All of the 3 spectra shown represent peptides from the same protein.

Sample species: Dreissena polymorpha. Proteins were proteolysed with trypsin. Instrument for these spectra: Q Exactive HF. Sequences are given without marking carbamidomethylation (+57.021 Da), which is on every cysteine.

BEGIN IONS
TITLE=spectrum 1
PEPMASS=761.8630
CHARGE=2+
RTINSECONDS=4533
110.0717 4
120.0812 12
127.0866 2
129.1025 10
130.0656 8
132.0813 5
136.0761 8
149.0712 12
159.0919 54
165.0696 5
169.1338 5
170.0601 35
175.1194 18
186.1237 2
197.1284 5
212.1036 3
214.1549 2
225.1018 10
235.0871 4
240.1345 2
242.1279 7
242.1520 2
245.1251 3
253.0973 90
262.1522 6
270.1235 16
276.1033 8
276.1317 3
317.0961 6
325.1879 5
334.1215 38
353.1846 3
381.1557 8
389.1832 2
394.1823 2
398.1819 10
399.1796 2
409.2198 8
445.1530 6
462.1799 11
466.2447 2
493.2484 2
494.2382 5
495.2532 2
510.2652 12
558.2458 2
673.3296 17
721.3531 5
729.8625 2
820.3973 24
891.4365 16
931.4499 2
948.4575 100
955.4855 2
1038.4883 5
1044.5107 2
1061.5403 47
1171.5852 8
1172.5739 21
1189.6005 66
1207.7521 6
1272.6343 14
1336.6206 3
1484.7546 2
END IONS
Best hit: WM(ox)QLGAFYTFSR 99%
Marked peaks:
  948.4575 y8
  1189.6005 y10
  159.0919 Imm-W
  1061.5403 y9
  334.1215 b2
  820.3973 y6
  1172.5739 y10-17
  175.1194 y1
  673.3296 y5
  891.4365 y7
  270.1235 b2-64
  1272.6343 y11-64
  120.0812 Imm-F
  510.2652 y4
  462.1799 b3
  398.1819 b3-64
  276.1033 internal M(ox)Q
  1171.5852 y10-18
  409.2198 y3
  136.0761 Imm-Y
  262.1522 y2
  445.1530 b3-17
  245.1251 y2-17
  276.1317 internal GAF
  242.1520 internal QL
  214.1549 internal QL-28
  389.1832 internal M(ox)QL
  1044.5107 y9-17
  729.8625 p-64^2

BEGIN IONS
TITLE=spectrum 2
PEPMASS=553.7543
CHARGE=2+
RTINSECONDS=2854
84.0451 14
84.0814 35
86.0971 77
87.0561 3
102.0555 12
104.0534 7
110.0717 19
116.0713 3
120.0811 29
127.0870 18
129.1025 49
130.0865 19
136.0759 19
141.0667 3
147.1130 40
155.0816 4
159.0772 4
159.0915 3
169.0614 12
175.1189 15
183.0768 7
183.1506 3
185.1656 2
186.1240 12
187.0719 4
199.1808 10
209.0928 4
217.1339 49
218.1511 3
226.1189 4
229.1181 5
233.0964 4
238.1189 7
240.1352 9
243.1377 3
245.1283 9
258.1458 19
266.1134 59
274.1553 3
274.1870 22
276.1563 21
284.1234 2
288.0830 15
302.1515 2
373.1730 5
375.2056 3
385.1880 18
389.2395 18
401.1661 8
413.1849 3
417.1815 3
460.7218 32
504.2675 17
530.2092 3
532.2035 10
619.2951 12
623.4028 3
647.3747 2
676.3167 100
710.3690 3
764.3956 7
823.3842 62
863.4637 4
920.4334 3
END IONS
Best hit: EGPFGDDLEK 99%
Marked peaks:
  676.3167 y6
  86.0971 Imm-L/I
  823.3842 y7
  266.1134 b3-18
  129.1025 y1-18
  217.1339 internal PF-28
  147.1130 y1
  84.0814 Imm-K-17
  460.7218 y8^2
  120.0811 Imm-F
  276.1563 y2
  130.0865 y1-17
  258.1458 y2-18
  127.0870 internal GP-28
  389.2395 y3
  504.2675 y4
  288.0830 internal GDD
  84.0451 Imm-E-18
  169.0614 b2-18
  102.0555 a1
  619.2951 y5
  532.2035 internal PFGDD
  245.1283 internal PF
  401.1661 internal GDDL
  229.1181 internal DL
  155.0816 internal GP
  159.0772 a2
  187.0719 b2
  920.4334 y8
  413.1849 b4-18
  284.1234 b3
  302.1515 internal GPF

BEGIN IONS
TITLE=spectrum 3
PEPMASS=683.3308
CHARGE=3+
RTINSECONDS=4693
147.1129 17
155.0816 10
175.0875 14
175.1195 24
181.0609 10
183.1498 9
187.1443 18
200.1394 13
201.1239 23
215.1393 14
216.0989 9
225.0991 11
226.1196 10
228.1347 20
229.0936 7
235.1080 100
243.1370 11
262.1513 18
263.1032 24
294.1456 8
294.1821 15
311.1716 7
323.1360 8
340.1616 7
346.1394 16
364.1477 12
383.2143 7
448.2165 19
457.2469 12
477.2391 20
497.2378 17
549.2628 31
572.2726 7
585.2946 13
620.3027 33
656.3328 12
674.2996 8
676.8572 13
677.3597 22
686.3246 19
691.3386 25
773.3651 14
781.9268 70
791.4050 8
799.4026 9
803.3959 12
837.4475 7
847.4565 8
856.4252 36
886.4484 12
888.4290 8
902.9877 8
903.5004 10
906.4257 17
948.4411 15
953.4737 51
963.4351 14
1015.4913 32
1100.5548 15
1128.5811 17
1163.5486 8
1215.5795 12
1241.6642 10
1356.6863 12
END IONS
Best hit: DFTLNNKDFPGLNDYFK 99%
Marked peaks:
  235.1080 a2
  953.4737 y8
  856.4252 y7
  263.1032 b2
  477.2391 b4
  686.3246 y5
  147.1129 y1
  497.2378 internal PGLND
  346.1394 b3-18
  1100.5548 y9
  294.1821 y2
  948.4411 b8
  364.1477 b3
  457.2469 y3
  1215.5795 y10
  799.4026 y6
  572.2726 y4

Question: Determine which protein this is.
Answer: Maltase (DPMN_083432, A0A9D3Y8W0).